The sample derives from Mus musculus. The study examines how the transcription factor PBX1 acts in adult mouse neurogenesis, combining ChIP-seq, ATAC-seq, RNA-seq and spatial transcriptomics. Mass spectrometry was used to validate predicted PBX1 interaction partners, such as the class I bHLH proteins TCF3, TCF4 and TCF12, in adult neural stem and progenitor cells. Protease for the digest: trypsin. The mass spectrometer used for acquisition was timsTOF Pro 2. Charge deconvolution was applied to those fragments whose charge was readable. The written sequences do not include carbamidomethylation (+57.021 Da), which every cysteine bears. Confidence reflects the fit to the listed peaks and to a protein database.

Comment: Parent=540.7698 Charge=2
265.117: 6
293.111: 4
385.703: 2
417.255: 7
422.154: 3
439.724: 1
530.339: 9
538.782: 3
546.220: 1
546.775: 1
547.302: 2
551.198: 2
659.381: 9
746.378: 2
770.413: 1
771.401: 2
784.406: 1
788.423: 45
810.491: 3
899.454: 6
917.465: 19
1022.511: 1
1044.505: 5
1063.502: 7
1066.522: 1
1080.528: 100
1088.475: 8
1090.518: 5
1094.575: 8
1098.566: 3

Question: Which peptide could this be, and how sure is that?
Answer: YEEEINKR (99%)

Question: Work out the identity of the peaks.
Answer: a2+ (265.117), b2+ (293.111), y3+ (417.255), b3+ (422.154), y4+ (530.339), b4+ (551.198), y5+ (659.381), y6-H2O+ (770.413), y6-NH3+ (771.401), y6+ (788.423), y7-H2O+ (899.454), y7+ (917.465), parent+ (1080.528)